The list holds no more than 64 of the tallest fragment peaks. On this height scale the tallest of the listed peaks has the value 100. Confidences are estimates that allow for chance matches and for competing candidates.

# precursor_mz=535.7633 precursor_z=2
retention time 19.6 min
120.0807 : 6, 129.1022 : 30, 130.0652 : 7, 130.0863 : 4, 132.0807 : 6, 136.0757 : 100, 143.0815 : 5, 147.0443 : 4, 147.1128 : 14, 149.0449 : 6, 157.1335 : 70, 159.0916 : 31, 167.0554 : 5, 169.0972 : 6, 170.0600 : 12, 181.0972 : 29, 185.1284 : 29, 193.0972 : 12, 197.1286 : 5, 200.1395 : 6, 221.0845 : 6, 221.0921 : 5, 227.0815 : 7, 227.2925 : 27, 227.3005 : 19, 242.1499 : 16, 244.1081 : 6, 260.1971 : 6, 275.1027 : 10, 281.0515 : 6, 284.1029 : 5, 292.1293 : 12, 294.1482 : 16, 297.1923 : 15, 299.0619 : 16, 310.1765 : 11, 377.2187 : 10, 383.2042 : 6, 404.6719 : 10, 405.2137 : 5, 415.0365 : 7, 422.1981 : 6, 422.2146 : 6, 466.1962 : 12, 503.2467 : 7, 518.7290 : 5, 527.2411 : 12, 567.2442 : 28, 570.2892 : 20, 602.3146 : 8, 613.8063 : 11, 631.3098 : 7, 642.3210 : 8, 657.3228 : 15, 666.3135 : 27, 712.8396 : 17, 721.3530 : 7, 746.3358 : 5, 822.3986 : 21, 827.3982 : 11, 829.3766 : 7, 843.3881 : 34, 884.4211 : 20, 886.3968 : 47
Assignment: ALGYVTGDM(ox)K - near certain, 99%
Modified residues: oxidation on M9; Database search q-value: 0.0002; Protein: Urea transporter 1 (SLC14A1, Q13336); Protein positions: 34-43; Stretches of unproven order: A1-L2, G7-D8
Marked peaks:
120.0807 : 6 [?], 129.1022 : 30 [y1-H2O], 130.0652 : 7 [?], 130.0863 : 4 [y1-NH3], 132.0807 : 6 [?], 136.0757 : 100 [Y immonium], 143.0815 : 5 [?], 147.0443 : 4 [?], 147.1128 : 14 [y1], 149.0449 : 6 [?], 157.1335 : 70 [a2], 159.0916 : 31 [?], 167.0554 : 5 [?], 169.0972 : 6 [?], 170.0600 : 12 [?], 181.0972 : 29 [?], 185.1284 : 29 [b2], 193.0972 : 12 [internal GY-CO], 197.1286 : 5 [?], 200.1395 : 6 [?], 221.0845 : 6 [?], 221.0921 : 5 [internal GY], 227.0815 : 7 [?], 227.2925 : 27 [?], 227.3005 : 19 [?], 242.1499 : 16 [b3], 244.1081 : 6 [?], 260.1971 : 6 [?], 275.1027 : 10 [?], 281.0515 : 6 [?], 284.1029 : 5 [?], 292.1293 : 12 [?], 294.1482 : 16 [y2], 297.1923 : 15 [?], 299.0619 : 16 [?], 310.1765 : 11 [?], 377.2187 : 10 [a4], 383.2042 : 6 [?], 404.6719 : 10 [?], 405.2137 : 5 [b4], 415.0365 : 7 [?], 422.1981 : 6 [?], 422.2146 : 6 [?], 466.1962 : 12 [y4], 503.2467 : 7 [y5-CH4SO], 518.7290 : 5 [?], 527.2411 : 12 [?], 567.2442 : 28 [y5], 570.2892 : 20 [?], 602.3146 : 8 [y6-CH4SO], 613.8063 : 11 [?], 631.3098 : 7 [?], 642.3210 : 8 [?], 657.3228 : 15 [?], 666.3135 : 27 [y6], 712.8396 : 17 [?], 721.3530 : 7 [?], 746.3358 : 5 [?], 822.3986 : 21 [y8-CH4SO], 827.3982 : 11 [?], 829.3766 : 7 [y7], 843.3881 : 34 [?], 884.4211 : 20 [?], 886.3968 : 47 [y8]

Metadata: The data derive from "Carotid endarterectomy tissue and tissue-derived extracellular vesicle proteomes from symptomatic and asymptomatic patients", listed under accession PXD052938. Sample organism: Homo sapiens. The peptides result from digestion with trypsin. The fragmentation method was HCD, and the measurements were made on Orbitrap Exploris 480.